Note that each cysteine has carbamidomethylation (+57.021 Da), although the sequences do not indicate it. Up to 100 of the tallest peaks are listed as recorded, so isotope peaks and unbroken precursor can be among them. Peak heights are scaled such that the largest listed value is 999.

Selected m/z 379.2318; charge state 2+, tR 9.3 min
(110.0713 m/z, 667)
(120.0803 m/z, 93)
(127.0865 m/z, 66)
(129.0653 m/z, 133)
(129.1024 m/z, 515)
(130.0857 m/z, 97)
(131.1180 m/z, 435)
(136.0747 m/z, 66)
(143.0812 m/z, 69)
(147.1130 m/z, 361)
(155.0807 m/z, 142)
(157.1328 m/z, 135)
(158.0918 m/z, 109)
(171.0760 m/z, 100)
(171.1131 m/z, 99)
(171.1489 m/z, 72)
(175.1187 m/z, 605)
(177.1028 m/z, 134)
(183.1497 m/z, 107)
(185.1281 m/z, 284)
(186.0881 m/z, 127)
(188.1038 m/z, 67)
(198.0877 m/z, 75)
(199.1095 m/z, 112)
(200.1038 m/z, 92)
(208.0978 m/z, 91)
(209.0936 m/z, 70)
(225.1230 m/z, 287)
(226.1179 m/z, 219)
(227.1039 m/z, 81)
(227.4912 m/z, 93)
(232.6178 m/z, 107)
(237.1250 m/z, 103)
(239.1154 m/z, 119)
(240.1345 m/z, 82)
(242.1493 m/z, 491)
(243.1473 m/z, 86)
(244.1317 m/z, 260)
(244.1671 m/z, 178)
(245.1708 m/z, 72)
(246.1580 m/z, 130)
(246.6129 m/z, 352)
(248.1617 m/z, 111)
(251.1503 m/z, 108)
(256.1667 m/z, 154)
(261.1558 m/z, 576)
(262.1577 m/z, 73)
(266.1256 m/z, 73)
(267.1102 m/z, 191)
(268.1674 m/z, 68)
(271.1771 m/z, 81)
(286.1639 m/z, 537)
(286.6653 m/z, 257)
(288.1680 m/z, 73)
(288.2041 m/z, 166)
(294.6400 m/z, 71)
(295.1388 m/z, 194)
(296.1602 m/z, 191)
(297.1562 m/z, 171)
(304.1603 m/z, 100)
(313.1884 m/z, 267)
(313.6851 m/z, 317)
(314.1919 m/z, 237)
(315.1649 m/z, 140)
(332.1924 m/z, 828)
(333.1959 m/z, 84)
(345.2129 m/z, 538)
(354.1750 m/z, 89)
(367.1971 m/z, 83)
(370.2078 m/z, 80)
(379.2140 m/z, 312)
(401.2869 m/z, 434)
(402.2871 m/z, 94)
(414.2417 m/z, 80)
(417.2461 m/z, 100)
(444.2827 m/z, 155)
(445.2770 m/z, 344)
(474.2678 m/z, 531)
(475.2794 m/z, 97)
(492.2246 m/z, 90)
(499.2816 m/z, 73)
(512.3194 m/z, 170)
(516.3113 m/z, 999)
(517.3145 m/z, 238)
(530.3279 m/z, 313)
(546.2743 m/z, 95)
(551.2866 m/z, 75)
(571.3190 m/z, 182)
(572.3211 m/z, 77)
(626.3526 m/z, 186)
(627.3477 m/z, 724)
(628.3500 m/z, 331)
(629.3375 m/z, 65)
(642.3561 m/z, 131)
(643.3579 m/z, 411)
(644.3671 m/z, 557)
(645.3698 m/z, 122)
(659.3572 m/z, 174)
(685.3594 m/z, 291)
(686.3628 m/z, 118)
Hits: {"IQAIANK": 0.99}
Modifications: none; Chemical formula: C33H60N10O10; Precursor error: -0.4 ppm; Explained intensity: 38%; Source protein: D-beta-hydroxybutyrate dehydrogenase, mitochondrial (BDH1, Q02337); Species: Bos taurus; Neutral mass: 756.449 Da
Peak annotations: y1-H2O (129.1024), y1-NH3 (130.0857), y1 (147.1130), b2-NH3 (225.1230), b2 (242.1493), y2-H2O (243.1473), y2-NH3 (244.1317), internal-AIA (256.1667), y2 (261.1558), y2 isotope (262.1577), b3-NH3 (296.1602), b3 (313.1884), y3-NH3 (315.1649), y3 (332.1924), y3 isotope (333.1959), internal-AIAN (370.2078), y4 (445.2770), y5-NH3 (499.2816), y5 (516.3113), y5 isotope (517.3145), y6-NH3 (627.3477), y6-NH3 isotope (628.3500), y6 (644.3671), y6 isotope (645.3698)

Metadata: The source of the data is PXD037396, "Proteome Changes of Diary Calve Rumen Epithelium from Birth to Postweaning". Sample source (organism): Bos taurus. The study follows how the rumen epithelium of dairy calves changes in protein make-up from birth to after weaning. Male Holstein calves were sampled at day 0, 30, 60 and 90 of age, five per age. Their rumen epithelium was profiled by label-free shotgun proteomics. The proteins had been digested by trypsin. Measured on Q Exactive HF (HCD).